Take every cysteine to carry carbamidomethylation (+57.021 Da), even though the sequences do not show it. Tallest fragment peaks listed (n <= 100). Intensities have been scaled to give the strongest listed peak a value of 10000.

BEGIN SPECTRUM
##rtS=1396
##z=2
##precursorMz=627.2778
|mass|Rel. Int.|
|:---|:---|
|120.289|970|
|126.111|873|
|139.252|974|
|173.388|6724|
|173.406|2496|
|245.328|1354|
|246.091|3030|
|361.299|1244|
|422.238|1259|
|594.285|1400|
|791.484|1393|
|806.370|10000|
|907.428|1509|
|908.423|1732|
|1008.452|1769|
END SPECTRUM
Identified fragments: 422.238 is y3 +FQK, 594.285 is y5 +GD, 806.370 is y7 +PD, 907.428 is y8 +T, 1008.452 is y9 +T, 246.091 is b2 +MN
Match: MNTTPDGDFQK (very strong)
Modifications: none | Calculated mass: 1252.5394 Da | Backbone bonds with an ion: 5 of 10 | From protein: Pyruvate dehydrogenase E1 component (aceE, A0A0D8FY29) | Protein positions: 368-378 | Protein's organism: Ferrimicrobium acidiphilum

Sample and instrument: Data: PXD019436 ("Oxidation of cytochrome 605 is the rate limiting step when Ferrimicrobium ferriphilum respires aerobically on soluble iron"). Source species: Ferrimicrobium acidiphilum DSM 19497. Sample details: run type: fraction series; strain: DSM 19497; material: cells; fraction: basic reverse phase fraction 03. Peptides were produced with trypsin as the protease. Fragmentation was carried out by HCD, with Orbitrap Fusion as the instrument.